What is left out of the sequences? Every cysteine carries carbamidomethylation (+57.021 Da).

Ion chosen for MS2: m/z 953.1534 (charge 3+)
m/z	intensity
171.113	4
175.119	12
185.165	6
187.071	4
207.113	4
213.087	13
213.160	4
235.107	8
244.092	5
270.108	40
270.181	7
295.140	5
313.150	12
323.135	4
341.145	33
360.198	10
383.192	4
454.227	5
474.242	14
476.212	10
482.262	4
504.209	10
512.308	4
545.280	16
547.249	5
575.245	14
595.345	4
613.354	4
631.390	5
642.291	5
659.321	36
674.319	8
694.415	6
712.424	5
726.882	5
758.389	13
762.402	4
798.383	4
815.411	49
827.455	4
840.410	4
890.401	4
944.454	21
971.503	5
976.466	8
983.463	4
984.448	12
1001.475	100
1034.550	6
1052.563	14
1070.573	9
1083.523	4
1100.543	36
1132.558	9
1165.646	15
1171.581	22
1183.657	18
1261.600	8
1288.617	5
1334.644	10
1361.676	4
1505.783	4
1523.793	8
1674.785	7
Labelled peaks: 175.119 y1 | 360.198 y3 | 474.242 y4 | 545.280 y5 | 659.321 y6 | 758.389 y7 | 815.411 y8 | 944.454 y9 | 1001.475 y10 | 1100.543 y11 | 1171.581 y12 | 1334.644 y13 | 1674.785 y17 | 213.160 b2 | 270.181 b3 | 512.308 b5 | 613.354 b6 | 712.424 b7 | 827.455 b8 | 971.503 b10 | 1070.573 b11 | 1183.657 b12 | 1523.793 b16 | 642.291 y6-NH3 | 798.383 y8-NH3 | 983.463 y10-H2O | 984.448 y10-NH3 | 1083.523 y11-NH3 | 595.345 b6-H2O | 694.415 b7-H2O | 1052.563 b11-H2O | 1165.646 b12-H2O | 1505.783 b16-H2O | 185.165 a2 | 171.113 int. GL | 187.071 int. GE | 207.113 int. AY-CO | 213.087 int. PD | 235.107 int. AY | 244.092 int. DGA | 270.108 int. PDG | 341.145 int. PDGA | 383.192 int. LPDG | 504.209 int. PDGAY | 575.245 int. PDGAYA
Assignment: LVGLETVDGSVLPDGAYAVGEGVNANGQR (0.99)
Formula: C122H197N35O44; Precursor mass error: +4.5 ppm; Explained intensity: 85%; Cleavages seen: 21 of 28; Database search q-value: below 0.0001; From protein: Sarcosine oxidase, alpha subunit family (SPO2345, Q5LQY7); Neutral mass: 2856.438 Da; Order not fixed by the main ion series: L1-V2, L4-E5, G9-S10, P13-A16, G27-Q28
Probable co-eluting peptide: VKVNDGPFEGFDGMVEGVDDDSQKLR/3 at m/z 951.78, with 631.390 y5 | 976.466 y8 | 1132.558 y10 | 1261.600 y11

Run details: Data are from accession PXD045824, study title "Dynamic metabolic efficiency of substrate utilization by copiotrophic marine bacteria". Species listed for the study: Alteromonas macleodii and Ruegeria pomeroyi DSS-3. The sample: strain: DSS-3; material: cells; medium: glucose + acetate. Digestion: trypsin. Measured on Orbitrap Fusion.